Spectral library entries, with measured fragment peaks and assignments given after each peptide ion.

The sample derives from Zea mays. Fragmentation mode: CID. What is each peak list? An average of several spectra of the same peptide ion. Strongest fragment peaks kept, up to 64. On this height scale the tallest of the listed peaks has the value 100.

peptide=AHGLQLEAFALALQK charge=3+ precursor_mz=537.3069
227.170	13	?
240.138	13	?
245.124	23	b5-H2O(2+)
253.120	23	?
258.137	19	y2-NH3
282.132	10	?
289.169	26	?
303.161	10	?
327.193	14	?
331.158	20	?
353.248	12	?
391.185	10	?
412.246	10	internal GLQL
415.229	13	?
459.285	20	y4
471.256	10	?
480.218	17	?
480.265	13	?
507.260	88	b5
508.309	12	?
512.311	12	?
513.304	10	?
514.297	13	?
522.293	17	?
562.328	100	?
566.227	11	?
572.338	15	?
572.366	22	y5
592.348	13	a6
603.311	20	b6-NH3
603.367	11	?
612.333	17	?
620.341	29	b6
628.392	15	?
643.405	52	y6
645.409	10	?
662.401	14	?
663.349	14	?
680.379	15	?
688.283	10	?
689.301	10	?
704.371	14	?
710.379	14	?
732.382	19	?
732.405	14	b14(2+)
743.379	12	?
744.434	10	?
749.386	50	b7
752.400	10	?
790.469	40	y7
792.422	13	a8
792.475	13	?
803.419	10	?
808.450	14	?
814.385	10	?
820.430	32	b8
821.411	13	?
846.432	12	?
861.500	40	y8
862.462	26	?
862.472	34	?
959.532	13	?
967.485	13	b9
1039.519	12	?
Match probability: 0.99

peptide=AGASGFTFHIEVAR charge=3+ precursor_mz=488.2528
345.219	14	y3
356.716	18	?
362.703	13	y6(2+)
386.176	9	internal TFH
387.266	14	?
395.160	17	?
414.264	29	?
425.235	6	?
436.235	11	y7(2+)
474.259	45	y4
500.347	42	?
508.243	17	?
513.337	8	?
552.260	20	?
560.293	15	y9(2+)
587.341	73	y5
588.803	24	y10(2+)
606.328	11	?
607.312	13	?
615.373	64	?
623.311	9	y11-H2O(2+)
632.319	42	y11(2+)
649.299	5	?
650.295	6	?
651.324	23	?
667.837	10	y12(2+)
677.297	9	?
687.340	4	y13-H2O(2+)
696.344	14	y13(2+)
696.848	15	y13(2+) iso1
712.424	100	?
724.399	91	y6
727.459	11	?
747.393	8	?
750.394	34	?
806.444	7	?
827.448	13	?
863.467	24	?
871.468	53	y7
919.423	8	?
972.513	39	y8
1176.602	6	y10
Match probability: 0.99

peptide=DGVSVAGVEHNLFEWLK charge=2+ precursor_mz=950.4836
272.121	19	b3
341.138	75	b4-H2O
359.149	45	b4
412.210	23	?
440.208	66	b5-H2O
446.269	79	y3
458.216	18	b5
501.258	21	a6
511.245	28	b6-H2O
529.254	39	b6
530.251	15	b6 iso1
568.263	34	b7-H2O
575.309	39	y4
586.278	39	b7
686.343	32	y11(2+)
721.866	59	y12(2+)
722.370	85	y5
728.335	26	?
771.403	52	y13(2+)
814.392	21	b9
814.911	100	y14(2+)
820.872	25	b15(2+)
835.453	29	y6
864.954	19	?
869.424	19	?
892.956	33	y16(2+)
893.457	60	y16(2+) iso1
941.463	42	p-H2O(2+)
941.968	65	p-NH3(2+)
953.446	12	?
1086.559	51	y8
1178.570	29	b12
1215.604	61	y9
1314.670	18	y10
1325.627	8	b13
1371.678	42	y11
1372.688	44	y11 iso1
1442.741	36	y12
1454.675	31	b14
Match probability: 0.99

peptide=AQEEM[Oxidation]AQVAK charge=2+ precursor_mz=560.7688
200.102	38	b2
200.142	12	y2-H2O
218.147	31	y2
235.104	12	?
236.104	16	?
241.080	11	?
259.078	14	?
259.108	16	?
266.111	17	?
267.094	24	?
283.139	23	?
317.217	38	y3
329.144	16	b3
338.141	19	?
338.230	12	?
352.107	14	?
353.419	14	?
370.108	21	?
384.907	25	?
388.117	13	?
395.154	21	?
400.117	15	?
410.131	11	?
427.260	21	y4-H2O
429.725	12	?
430.940	20	?
432.186	11	?
440.166	12	b4-H2O
441.156	12	b4-NH3
445.247	11	?
445.272	32	y4
458.182	14	b4
459.158	19	?
467.960	11	?
468.867	12	?
475.239	15	?
480.859	14	?
491.168	12	?
511.745	23	?
516.312	11	y5
516.739	25	y9-NH3(2+)
517.156	37	?
525.244	16	y9(2+)
525.750	37	?
534.743	15	?
541.220	14	b5-CH4SO
543.248	32	?
544.238	14	?
552.256	24	p-NH3(2+)
589.226	11	?
595.274	16	?
599.345	19	y6-CH4SO
606.225	21	?
622.623	13	?
663.346	16	y6
679.279	13	?
686.288	23	?
704.276	16	?
728.400	12	y7-CH4SO
744.013	11	?
792.384	16	y7
857.435	20	y8-CH4SO
921.433	100	y8
924.445	13	?
Match probability: 0.99